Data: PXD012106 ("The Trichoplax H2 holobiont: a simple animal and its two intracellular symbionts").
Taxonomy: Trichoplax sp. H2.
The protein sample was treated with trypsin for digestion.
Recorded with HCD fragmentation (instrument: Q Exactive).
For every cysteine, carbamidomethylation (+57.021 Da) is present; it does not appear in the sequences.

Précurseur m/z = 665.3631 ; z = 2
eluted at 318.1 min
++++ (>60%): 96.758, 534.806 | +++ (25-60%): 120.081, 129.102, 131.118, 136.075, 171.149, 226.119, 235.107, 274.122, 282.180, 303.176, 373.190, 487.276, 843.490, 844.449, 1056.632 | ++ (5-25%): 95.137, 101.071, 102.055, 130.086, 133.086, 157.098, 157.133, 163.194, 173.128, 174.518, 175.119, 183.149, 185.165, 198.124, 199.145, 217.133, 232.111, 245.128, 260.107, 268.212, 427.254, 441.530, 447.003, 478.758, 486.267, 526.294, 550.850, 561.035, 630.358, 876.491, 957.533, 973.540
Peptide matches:
  LCVIVDVIDQR [firm]
PTMs: only the fixed ones | Chemical formula: C57H100N16O18S | Monoisotopic mass: 1328.7122 Da | Error: -0.4 ppm | Explained intensity: 20% | Bonds covered: 6 of 10 | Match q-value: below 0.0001 | Protein: Large ribosomal subunit protein eL14 (TRIADDRAFT_37572, B3RVP0) | Observed mass: 1328.712 Da
Annotated peaks:
Q immonium 101.071
y1 175.119
b2 274.122
y2 303.176
b3 373.190
b4 486.267
y5 630.358
y7 844.449
y8 957.533